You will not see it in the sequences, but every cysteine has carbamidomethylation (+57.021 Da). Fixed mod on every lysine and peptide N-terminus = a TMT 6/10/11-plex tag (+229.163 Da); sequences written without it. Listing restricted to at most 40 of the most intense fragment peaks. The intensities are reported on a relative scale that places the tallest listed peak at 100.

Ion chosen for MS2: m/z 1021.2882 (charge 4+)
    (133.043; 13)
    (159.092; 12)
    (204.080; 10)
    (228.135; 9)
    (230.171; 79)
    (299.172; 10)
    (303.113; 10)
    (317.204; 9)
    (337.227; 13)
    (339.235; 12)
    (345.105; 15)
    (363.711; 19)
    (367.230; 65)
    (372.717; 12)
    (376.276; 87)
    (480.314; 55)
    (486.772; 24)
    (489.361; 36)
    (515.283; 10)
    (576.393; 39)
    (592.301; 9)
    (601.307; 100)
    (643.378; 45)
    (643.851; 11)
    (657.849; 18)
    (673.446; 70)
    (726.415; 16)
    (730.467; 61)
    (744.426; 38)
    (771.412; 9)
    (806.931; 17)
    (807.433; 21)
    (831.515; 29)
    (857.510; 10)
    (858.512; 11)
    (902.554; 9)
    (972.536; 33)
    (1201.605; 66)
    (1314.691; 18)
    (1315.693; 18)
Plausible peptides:
  HLYTLDGGDIINALCFSPNRYWLCAATGPSIK (firm)
Molecular formula: C179[13C]8H287N45[15N]2O51S2; Calculated mass: 4081.0960 Da; Explained intensity: 97%; Bond coverage: 18 of 31; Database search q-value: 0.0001; Taxon: Mus musculus; Residues whose order the peaks leave open: G8-D9, I11-N12, L14-A25
What each peak is: C(cam) immonium = 133.04 | W immonium = 159.09 | IN internal = 228.14 | whole tag = 230.17 | INA internal = 299.17 | CAA internal = 303.11 | y4^2 = 337.23 | a1 = 339.24 | DGGD internal = 345.11 | b4-18^2 = 363.71 | b1 = 367.23 | b4^2 = 372.72 | y1 = 376.28 | b2 = 480.31 | b6^2 = 486.77 | y2 = 489.36 | b7^2 = 515.28 | y3 = 576.39 | b9-18^2 = 592.30 | b9^2 = 601.31 | b3 = 643.38 | b10^2 = 657.85 | y4 = 673.45 | b4-18 = 726.42 | y5 = 730.47 | b4 = 744.43 | b12^2 = 771.41 | b13^2 = 806.93 | b13^2+i = 807.43 | y6 = 831.52 | b5 = 857.51 | b5+i = 858.51 | y7 = 902.55 | b6 = 972.54 | b9 = 1201.61 | b10 = 1314.69 | b10+i = 1315.69

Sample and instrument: The sample derives from Mus musculus. Experimental condition: material: spinal cord, Triton X-100 insoluble fraction; extract: 0.5% Triton X-100 insoluble fraction. Protein cleavage by trypsin. Instrument used: Orbitrap Fusion Lumos.